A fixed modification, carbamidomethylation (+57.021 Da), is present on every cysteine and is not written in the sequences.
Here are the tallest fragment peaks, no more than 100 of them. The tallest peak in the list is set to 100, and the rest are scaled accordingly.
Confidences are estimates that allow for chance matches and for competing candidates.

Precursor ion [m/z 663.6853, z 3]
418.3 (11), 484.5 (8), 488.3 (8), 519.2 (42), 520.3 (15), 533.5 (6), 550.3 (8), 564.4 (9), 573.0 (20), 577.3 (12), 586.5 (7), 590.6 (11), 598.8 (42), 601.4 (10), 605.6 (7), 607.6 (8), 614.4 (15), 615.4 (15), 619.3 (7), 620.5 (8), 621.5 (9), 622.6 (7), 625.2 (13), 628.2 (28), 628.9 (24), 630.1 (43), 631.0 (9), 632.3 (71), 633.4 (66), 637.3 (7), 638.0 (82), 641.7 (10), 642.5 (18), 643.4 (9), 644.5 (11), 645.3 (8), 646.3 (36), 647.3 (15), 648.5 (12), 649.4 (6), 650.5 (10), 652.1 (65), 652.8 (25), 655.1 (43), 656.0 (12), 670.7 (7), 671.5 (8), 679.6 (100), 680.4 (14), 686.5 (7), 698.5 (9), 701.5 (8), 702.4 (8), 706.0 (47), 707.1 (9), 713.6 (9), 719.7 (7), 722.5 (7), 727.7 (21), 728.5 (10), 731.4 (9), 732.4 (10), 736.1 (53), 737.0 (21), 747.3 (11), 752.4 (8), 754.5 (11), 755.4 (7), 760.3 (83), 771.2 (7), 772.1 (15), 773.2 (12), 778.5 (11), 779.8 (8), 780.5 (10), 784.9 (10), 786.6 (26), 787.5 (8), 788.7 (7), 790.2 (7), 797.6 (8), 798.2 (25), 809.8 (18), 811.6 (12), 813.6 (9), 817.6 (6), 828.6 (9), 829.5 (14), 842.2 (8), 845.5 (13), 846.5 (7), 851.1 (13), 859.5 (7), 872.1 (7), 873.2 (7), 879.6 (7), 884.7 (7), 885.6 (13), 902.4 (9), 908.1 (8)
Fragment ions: y_3 +ENR 418.3; y_4 +T 519.2; y_5 +L 632.3; y_6 +V 731.4; y_7 +N 845.5; b_5 644.5; b_7 +EE 902.4; b_9^2 +LE 573.0; b_10^2 +N 630.1; b_11^2 +V 679.6; b_12^2 +L 736.1; b_13^2 +T 786.6; b_14^2 +E 851.1; y_4 M+1 520.3; y_7 M+1 846.5
What it could be: {"FNLRLEELENVLTENR": "99%"}
Monoisotopic mass: 1988.0327 Da
Error: +0.7 ppm
Share of listed intensity explained: 26%
Bond coverage: 8 of 15

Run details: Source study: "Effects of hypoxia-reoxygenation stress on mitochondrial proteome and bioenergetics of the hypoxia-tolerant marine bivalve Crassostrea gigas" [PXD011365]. The sample was prepared from Magallana gigas. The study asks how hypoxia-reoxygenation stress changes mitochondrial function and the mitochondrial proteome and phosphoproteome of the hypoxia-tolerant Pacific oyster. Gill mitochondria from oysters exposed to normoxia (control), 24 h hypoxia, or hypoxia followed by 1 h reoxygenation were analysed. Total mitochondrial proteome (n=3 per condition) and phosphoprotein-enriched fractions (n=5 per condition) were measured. Experimental condition: material: gill mitochondria; extract: phosphoprotein-enriched mitochondrial proteins. The protease here was trypsin. MS2 resolution: low (0.5 m/z tolerance).